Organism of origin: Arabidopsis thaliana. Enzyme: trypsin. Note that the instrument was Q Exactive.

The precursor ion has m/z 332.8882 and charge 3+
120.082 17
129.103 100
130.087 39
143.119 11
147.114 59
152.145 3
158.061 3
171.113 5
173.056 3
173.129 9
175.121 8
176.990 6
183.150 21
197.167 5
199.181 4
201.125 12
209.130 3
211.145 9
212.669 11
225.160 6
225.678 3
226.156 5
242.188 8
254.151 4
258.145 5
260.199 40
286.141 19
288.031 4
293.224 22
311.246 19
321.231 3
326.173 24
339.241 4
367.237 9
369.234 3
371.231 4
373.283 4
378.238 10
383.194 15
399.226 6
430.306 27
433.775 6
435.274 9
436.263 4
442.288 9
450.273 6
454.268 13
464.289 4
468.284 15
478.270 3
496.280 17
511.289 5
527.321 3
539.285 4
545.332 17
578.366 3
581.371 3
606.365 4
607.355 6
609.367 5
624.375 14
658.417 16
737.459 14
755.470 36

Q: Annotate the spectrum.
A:
  129.103 y(1)-H2O
  147.114 y(1)
  260.199 y(2)
  130.087 y(1)-NH3
  755.470 y(7)
  430.306 y(4)
  326.173 int. PLD
  183.150 int. PL-CO
  286.141 int. LDG
  311.246 a(3)
  545.332 y(5)
  496.280 int. PLDGL
  658.417 y(6)
  383.194 int. PLDG
  737.459 b(7)
  624.375 b(6)
  454.268 int. KPLD
  143.119 int. GL-CO
  378.238 y(7) 2+
  211.145 int. PL
  442.288 y(8) 2+
  242.188 b(2)
  433.775 y(8)-NH3 2+
  225.160 b(2)-NH3
  399.226 int. LDGL
  226.156 int. KP
  171.113 int. GL
  609.367 int. PLDGLI
  339.241 b(3)
  373.283 y(3)
  606.365 b(6)-H2O
  527.321 y(5)-H2O
  369.234 b(7) 2+
  321.231 b(3)-H2O
  173.056 int. DG

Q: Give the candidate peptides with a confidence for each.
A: IKPLDGLIK (almost certain, 99%)

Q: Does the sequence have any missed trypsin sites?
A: None were missed.

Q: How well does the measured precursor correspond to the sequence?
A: +4.9 ppm, based on a calculated m/z of 332.8866.

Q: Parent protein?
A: Haloacid dehalogenase-like hydrolase domain-containing protein Sgpp (SGPP, Q9ZVJ5), residues 107 to 115; it is shared, with other genes numbering 3.